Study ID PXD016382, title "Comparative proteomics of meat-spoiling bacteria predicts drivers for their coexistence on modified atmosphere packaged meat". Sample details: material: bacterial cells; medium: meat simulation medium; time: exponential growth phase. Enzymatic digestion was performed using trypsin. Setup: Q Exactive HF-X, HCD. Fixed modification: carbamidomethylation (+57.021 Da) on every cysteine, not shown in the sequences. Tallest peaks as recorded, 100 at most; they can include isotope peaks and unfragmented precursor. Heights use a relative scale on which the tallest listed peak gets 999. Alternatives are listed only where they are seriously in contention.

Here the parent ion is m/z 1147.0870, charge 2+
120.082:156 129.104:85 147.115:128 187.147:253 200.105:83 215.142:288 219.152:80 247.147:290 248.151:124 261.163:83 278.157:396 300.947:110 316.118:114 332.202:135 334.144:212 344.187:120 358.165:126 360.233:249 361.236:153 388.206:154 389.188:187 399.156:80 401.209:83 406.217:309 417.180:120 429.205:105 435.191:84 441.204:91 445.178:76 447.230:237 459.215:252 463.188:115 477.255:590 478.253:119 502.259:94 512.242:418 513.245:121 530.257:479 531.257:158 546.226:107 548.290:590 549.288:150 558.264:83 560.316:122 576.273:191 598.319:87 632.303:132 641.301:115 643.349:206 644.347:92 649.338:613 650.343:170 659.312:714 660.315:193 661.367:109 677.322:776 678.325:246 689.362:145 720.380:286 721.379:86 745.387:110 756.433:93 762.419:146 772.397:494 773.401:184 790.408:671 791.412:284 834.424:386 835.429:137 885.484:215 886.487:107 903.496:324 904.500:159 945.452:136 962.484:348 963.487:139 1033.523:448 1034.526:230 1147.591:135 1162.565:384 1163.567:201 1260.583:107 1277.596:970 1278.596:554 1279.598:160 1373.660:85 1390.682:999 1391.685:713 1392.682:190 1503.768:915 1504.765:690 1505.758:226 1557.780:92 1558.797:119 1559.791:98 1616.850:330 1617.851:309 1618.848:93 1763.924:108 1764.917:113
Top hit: TLEDAFIILDEAQNATAAQMK
Confidence: almost certain, 99%
Lower-ranked matches: none
PTMs: none
Monoisotopic mass: 2292.1308 Da
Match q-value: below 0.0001
Observed mass: 2292.159 Da
Residues whose order the peaks leave open: T1-L2
Fragment annotation: imm F = 120.082, y1-H2O = 129.104, y1 = 147.115, a2 = 187.147, int AQ = 200.105, b2 = 215.142, int FI = 261.163, y2 = 278.157, int EDA = 316.118, int AFI = 332.202, int DAF = 334.144, b3 = 344.187, int LED = 358.165, y3-H2O = 388.206, y3-NH3 = 389.188, y3 = 406.217, int LEDA = 429.205, b4-H2O = 441.204, int DAFI = 447.230, b4 = 459.215, int EDAF = 463.188, y4 = 477.255, a5 = 502.259, b5-H2O = 512.242, b5-H2O+i = 513.245, b5 = 530.257, b5+i = 531.257, y5 = 548.290, y6 = 649.338, y6+i = 650.343, b6-H2O = 659.312, b6-H2O+i = 660.315, b6 = 677.322, b6+i = 678.325, y7 = 720.380, y7+i = 721.379, b7-H2O = 772.397, b7-H2O+i = 773.401, b7 = 790.408, b7+i = 791.412, y8 = 834.424, y8+i = 835.429, b8-H2O = 885.484, b8-H2O+i = 886.487, b8 = 903.496, b8+i = 904.500, y9-NH3 = 945.452, y9 = 962.484, y9+i = 963.487, y10 = 1033.523, y10+i = 1034.526, y11 = 1162.565, y11+i = 1163.567, y12 = 1277.596, y12+i = 1278.596, y12+2i = 1279.598, y13-NH3 = 1373.660, y13 = 1390.682, y13+i = 1391.685, y13+2i = 1392.682, y14 = 1503.768, y14+i = 1504.765, y14+2i = 1505.758, y15 = 1616.850, y15+i = 1617.851, y15+2i = 1618.848, y16 = 1763.924, y16+i = 1764.917